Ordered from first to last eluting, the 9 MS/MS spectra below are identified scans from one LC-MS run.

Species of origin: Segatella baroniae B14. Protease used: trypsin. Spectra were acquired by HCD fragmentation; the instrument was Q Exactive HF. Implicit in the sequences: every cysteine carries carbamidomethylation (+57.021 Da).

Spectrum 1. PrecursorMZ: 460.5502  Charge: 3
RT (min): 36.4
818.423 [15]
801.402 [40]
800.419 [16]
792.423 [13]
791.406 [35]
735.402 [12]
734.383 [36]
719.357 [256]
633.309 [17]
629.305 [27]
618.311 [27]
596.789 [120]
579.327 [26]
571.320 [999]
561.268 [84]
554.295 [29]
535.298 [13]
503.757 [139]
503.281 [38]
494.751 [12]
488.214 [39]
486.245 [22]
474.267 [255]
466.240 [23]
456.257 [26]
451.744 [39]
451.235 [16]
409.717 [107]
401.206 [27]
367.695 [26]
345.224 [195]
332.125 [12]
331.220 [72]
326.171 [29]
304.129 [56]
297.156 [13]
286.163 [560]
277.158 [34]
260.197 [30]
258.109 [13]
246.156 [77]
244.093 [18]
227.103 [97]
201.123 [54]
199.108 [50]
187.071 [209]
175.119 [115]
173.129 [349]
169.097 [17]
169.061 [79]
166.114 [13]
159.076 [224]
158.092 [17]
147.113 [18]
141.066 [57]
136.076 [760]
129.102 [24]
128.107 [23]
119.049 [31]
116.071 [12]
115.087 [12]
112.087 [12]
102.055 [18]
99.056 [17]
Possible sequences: {"DAADSTPAFGDRR selected as M+1": "very high, 99%"}
Modifications: none
Annotated peaks: 159.076 is a2; 187.071 is b2; 503.757 is y9 2+; 596.789 is y11 2+; 175.119 is y1; 409.717 is y7 2+; 561.268 is y10 2+; 169.061 is b2-H2O; 331.220 is y2; 801.402 is y7-NH3; 488.214 is int PAFGD; 401.206 is y7-NH3 2+; 486.245 is y4-NH3; 158.092 is y1-NH3; 633.309 is y5-NH3; 451.235 is y8-H2O 2+; 800.419 is y7-H2O; 818.423 is y7; 258.109 is b3; 166.114 is y2 2+; 494.751 is y9-H2O 2+; 112.087 is imm(R-NH3)

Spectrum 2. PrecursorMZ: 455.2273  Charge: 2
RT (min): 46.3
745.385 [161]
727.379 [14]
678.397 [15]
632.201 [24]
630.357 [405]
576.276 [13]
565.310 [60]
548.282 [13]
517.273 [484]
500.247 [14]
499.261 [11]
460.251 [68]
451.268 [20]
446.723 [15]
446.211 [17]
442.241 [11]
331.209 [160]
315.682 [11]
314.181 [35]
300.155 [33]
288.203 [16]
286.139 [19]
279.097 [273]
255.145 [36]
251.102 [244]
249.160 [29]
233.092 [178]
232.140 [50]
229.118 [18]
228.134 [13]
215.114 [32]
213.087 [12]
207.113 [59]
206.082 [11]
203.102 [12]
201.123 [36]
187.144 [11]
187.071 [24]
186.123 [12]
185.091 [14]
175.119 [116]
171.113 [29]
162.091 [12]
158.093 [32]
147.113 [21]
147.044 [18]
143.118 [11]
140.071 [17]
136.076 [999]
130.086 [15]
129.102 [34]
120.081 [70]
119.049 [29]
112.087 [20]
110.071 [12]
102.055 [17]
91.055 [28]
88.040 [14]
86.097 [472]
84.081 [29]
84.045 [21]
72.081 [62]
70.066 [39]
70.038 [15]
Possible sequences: {"YDENVIR selected as M+1": "high, 85%"}
Modifications: none
Annotated peaks: 136.076 is imm(Y); 86.097 is imm(L/I); 630.357 is y5; 279.097 is b2; 251.102 is a2; 745.385 is y6; 175.119 is y1; 72.081 is imm(V); 158.093 is y1-NH3; 84.045 is imm(E-H2O); 112.087 is imm(R-NH3); 446.211 is p-NH3 2+; 102.055 is imm(E); 288.203 is y2; 88.040 is imm(D); 727.379 is y6-H2O; 315.682 is y5 2+

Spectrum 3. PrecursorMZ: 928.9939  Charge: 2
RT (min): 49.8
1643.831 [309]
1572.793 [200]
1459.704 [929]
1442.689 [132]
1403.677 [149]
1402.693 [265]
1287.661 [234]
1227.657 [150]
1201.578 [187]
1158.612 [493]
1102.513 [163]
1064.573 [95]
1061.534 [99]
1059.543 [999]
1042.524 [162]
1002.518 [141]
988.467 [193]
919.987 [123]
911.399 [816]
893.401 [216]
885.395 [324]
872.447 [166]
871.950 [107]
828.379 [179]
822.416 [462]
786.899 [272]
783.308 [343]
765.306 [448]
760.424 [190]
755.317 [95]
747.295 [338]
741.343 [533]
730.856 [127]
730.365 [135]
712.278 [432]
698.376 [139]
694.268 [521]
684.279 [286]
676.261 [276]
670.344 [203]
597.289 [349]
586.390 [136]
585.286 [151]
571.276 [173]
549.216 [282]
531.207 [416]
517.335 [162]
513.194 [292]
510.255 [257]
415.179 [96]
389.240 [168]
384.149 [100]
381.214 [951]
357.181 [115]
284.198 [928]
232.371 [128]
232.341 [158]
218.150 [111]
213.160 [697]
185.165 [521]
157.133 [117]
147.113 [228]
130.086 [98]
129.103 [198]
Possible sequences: {"IVALGDEVGNQNEKLEK selected as M+1": "very high, 99%"}
Modifications: none
Annotated peaks: 1059.543 is y9; 1459.704 is y13; 284.198 is b3; 213.160 is b2; 185.165 is a2; 1158.612 is y10; 822.416 is y15 2+; 1643.831 is y15; 786.899 is y14 2+; 1402.693 is y12; 1287.661 is y11; 147.113 is y1; 1572.793 is y14; 129.103 is y1-H2O; 760.424 is y6; 389.240 is y3; 872.447 is y16 2+ iso1; 1042.524 is y9-NH3; 517.335 is y4; 1002.518 is y8; 698.376 is b7; 1442.689 is y13-NH3; 919.987 is p-NH3 2+; 871.950 is y16 2+; 130.086 is y1-NH3

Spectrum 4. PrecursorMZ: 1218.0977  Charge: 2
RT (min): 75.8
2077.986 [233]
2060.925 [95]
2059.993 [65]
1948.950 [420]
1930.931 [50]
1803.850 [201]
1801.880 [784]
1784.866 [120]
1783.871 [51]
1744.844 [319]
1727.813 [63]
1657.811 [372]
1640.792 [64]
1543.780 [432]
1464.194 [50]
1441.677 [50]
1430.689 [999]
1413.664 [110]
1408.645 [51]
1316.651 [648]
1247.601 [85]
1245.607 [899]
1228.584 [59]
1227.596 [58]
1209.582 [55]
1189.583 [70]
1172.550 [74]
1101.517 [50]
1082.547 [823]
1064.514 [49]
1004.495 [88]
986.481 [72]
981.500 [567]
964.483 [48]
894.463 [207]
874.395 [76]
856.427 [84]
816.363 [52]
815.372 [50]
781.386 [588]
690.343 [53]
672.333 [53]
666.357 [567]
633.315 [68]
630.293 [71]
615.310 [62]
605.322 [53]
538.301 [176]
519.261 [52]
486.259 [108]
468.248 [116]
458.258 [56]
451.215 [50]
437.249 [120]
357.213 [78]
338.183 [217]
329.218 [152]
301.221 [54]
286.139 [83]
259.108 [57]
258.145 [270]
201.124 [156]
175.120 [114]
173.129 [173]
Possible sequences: {"SLGVEFGSNLNAYTSIDQTVYR selected as M+1": "very high, 99%"}
Modifications: none
Annotated peaks: 1430.689 is y12; 1245.607 is y10; 1082.547 is y9; 1801.880 is y16; 1316.651 is y11; 781.386 is y6; 981.500 is y8; 666.357 is y5; 1543.780 is y13; 1948.950 is y17; 1657.811 is y14; 1744.844 is y15; 258.145 is b3; 2077.986 is y18; 338.183 is y2; 894.463 is y7; 538.301 is y4; 173.129 is a2; 201.124 is b2; 329.218 is a4; 437.249 is y3; 1784.866 is y16-NH3; 468.248 is b5-H2O; 175.120 is y1; 1413.664 is y12-NH3; 486.259 is b5; 2060.925 is y18-NH3; 1004.495 is b10; 286.139 is int GVE; 357.213 is b4; 874.395 is b9-NH3; 1172.550 is b12-NH3; 986.481 is b10-H2O; 1189.583 is b12; 633.315 is b6; 2059.993 is y18-H2O; 1640.792 is y14-NH3; 1727.813 is y15-NH3; 615.310 is b6-H2O; 1228.584 is y10-NH3; 1227.596 is y10-H2O; 458.258 is a5; 690.343 is b7; 672.333 is b7-H2O; 1783.871 is y16-H2O; 1101.517 is b11-NH3; 1930.931 is y17-H2O; 964.483 is y8-NH3

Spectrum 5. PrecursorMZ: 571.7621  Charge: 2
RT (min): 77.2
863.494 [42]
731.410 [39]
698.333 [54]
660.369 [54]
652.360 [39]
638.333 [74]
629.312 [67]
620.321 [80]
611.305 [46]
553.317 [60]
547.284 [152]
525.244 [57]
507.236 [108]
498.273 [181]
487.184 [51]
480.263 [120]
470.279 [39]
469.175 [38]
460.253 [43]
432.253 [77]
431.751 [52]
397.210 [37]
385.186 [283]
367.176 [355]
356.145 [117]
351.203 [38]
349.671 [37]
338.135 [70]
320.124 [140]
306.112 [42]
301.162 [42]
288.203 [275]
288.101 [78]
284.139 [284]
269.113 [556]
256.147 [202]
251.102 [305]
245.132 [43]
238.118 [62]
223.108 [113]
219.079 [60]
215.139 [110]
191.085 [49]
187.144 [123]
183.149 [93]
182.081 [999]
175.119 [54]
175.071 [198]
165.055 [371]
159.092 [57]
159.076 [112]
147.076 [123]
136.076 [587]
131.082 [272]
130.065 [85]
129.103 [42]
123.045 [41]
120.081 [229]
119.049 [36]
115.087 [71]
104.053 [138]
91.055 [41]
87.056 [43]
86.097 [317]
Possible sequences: {"SAPWTLMSSY": "very high, 99%"}
Modifications: none
Annotated peaks: 182.081 is y1; 136.076 is imm(Y); 269.113 is y2; 367.176 is int PWT-H2O; 86.097 is imm(L/I); 251.102 is y2-H2O; 284.139 is int PW; 385.186 is int PWT; 131.082 is a2; 256.147 is int PW-CO; 175.071 is int SS; 498.273 is int PWTL; 104.053 is imm(M); 147.076 is int SS-CO; 187.144 is int TL-CO; 356.145 is y3; 159.076 is b2; 215.139 is int TL; 288.101 is int MSS-H2O; 638.333 is b6-H2O; 338.135 is y3-H2O; 629.312 is int PWTLM; 238.118 is b3-H2O; 219.079 is int MS; 525.244 is b5-H2O; 159.092 is imm(W); 487.184 is y4; 191.085 is int MS-CO; 245.132 is int LM; 306.112 is int MSS; 469.175 is y4-H2O

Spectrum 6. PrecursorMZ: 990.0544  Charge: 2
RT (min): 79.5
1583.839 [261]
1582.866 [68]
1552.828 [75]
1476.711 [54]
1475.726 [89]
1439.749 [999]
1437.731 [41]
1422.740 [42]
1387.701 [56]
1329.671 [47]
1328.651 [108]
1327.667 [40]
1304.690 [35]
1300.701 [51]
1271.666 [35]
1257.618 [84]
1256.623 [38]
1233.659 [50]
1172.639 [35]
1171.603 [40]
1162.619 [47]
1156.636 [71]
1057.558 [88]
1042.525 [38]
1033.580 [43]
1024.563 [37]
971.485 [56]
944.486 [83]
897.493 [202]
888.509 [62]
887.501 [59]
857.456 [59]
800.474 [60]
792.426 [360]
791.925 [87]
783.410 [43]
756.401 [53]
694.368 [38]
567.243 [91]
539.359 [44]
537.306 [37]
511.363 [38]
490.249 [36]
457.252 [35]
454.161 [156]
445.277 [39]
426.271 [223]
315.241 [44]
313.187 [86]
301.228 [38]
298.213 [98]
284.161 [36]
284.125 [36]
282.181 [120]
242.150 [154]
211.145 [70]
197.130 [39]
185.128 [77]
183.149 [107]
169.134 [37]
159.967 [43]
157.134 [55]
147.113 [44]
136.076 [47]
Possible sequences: {"LAIQIPADVLSTGLEANPR selected as M+1": "very high, 99%"}
Modifications: none
Annotated peaks: 1439.749 is y14; 426.271 is b4; 897.493 is y17 2+; 242.150 is int IQ; 282.181 is int IPA; 183.149 is int IP-CO; 298.213 is b3; 1057.558 is y10; 313.187 is int AIQ; 944.486 is y9; 185.128 is b2; 1552.828 is y15; 1156.636 is y11; 211.145 is int IP; 857.456 is y8; 157.134 is a2; 756.401 is y7; 539.359 is b5; 511.363 is a5; 284.125 is int PAD; 1271.666 is y12; 457.252 is y4

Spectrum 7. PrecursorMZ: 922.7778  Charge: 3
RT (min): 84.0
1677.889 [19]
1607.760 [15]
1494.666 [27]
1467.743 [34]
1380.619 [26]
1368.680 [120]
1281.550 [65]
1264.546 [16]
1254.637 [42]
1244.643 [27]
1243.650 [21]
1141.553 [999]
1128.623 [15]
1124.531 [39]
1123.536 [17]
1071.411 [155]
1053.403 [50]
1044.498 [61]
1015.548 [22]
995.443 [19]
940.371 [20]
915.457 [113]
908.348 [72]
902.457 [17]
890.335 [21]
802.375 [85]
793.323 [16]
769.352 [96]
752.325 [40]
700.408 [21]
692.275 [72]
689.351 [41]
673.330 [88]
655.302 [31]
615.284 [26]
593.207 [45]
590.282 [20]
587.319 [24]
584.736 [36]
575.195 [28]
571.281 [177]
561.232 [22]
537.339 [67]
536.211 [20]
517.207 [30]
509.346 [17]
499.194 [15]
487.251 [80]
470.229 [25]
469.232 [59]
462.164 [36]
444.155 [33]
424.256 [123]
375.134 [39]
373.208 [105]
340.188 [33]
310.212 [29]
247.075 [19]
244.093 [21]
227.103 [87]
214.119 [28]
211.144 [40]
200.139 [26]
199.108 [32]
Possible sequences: {"MDQSMVTDYP(+15.99)LVNIPEIEWNPEK selected as M+2": "high, 90%"}
Modifications: oxidation on P10
Annotated peaks: 1141.553 is y9; 571.281 is y9 2+; 1071.411 is b9; 424.256 is int VNIP; 1368.680 is y11; 915.457 is y7; 373.208 is y3; 769.352 is int PEIEWN; 673.330 is y5; 227.103 is int PE; 802.375 is y6; 487.251 is y4; 692.275 is b6; 908.348 is b8; 1044.498 is y8; 469.232 is int PEIE; 1053.403 is b9-H2O; 593.207 is b5; 1254.637 is y10; 211.144 is int IP; 375.134 is b3; 1124.531 is y9-NH3; 462.164 is b4; 1467.743 is y12; 444.155 is b4-H2O; 340.188 is int IPE; 199.108 is int PE-CO; 575.195 is b5-H2O; 214.119 is int VN; 470.229 is y4-NH3; 244.093 is int DQ; 890.335 is b8-H2O; 247.075 is b2; 1123.536 is y9-H2O; 793.323 is b7

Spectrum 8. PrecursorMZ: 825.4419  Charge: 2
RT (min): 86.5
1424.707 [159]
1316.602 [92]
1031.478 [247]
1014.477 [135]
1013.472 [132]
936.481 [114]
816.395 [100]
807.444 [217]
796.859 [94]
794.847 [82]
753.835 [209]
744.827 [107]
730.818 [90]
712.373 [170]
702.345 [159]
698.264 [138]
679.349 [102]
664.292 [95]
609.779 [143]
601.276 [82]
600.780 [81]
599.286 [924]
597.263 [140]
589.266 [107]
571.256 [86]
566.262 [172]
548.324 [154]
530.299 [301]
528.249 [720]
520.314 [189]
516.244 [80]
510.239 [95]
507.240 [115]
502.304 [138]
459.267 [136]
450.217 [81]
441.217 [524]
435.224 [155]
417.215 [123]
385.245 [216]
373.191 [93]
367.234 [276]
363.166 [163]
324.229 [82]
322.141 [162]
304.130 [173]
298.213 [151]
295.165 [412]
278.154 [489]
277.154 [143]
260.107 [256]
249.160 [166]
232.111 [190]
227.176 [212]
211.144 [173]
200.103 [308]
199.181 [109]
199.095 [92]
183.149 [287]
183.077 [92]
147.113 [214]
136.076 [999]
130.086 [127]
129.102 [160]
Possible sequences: {"CVLSEINTNPIIYL selected as M+1": "high, 90%"}
Modifications: only the fixed ones
Annotated peaks: 136.076 is imm(Y); 295.165 is y2; 260.107 is b2; 1031.478 is b9; 232.111 is a2; 702.345 is b6; 277.154 is y2-H2O; 1014.477 is b9-H2O iso1; 1013.472 is b9-H2O; 589.266 is b5; 816.395 is b7; 373.191 is b3; 571.256 is b5-H2O; 324.229 is int PII

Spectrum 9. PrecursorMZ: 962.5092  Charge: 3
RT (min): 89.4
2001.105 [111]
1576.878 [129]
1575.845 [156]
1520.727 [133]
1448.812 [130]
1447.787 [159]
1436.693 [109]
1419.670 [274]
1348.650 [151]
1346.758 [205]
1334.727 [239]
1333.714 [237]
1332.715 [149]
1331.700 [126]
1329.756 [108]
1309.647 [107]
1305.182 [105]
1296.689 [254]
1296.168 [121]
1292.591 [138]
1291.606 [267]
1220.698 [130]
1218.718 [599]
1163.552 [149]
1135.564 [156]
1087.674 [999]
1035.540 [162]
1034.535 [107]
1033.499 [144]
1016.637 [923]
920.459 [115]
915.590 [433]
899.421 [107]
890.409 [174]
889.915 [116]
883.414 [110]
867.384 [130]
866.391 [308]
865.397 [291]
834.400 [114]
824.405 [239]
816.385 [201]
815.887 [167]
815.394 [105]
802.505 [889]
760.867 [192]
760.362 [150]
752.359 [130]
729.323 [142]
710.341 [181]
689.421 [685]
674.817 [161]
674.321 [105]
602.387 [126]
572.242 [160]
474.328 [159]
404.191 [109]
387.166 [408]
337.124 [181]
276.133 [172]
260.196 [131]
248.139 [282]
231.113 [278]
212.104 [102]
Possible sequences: {"QFQADGVHPSIQGATQMATIISQTLLK selected as M+2": "high, 95%"}
Modifications: none
Annotated peaks: 1087.674 is y10; 1016.637 is y9; 802.505 is y7; 689.421 is y6; 1218.718 is y11; 915.590 is y8; 387.166 is b3-NH3; 865.397 is b8-H2O; 248.139 is a2; 1419.670 is b14-NH3; 1291.606 is b12-NH3; 824.405 is b16-H2O 2+; 1346.758 is y12; 760.867 is b15-NH3 2+; 710.341 is b14-NH3 2+; 890.409 is b17-NH3 2+; 276.133 is b2; 674.817 is b13-NH3 2+; 572.242 is b5-H2O; 474.328 is y4; 760.362 is b15-H2O 2+; 1163.552 is b11-NH3; 729.323 is b7-NH3; 1520.727 is b15-NH3; 260.196 is y2; 602.387 is y5; 1296.168 is y25-NH3 2+; 889.915 is b17-H2O 2+; 2001.105 is y19; 883.414 is b8; 404.191 is b3; 1436.693 is b14; 1329.756 is y12-NH3; 674.321 is b13-H2O 2+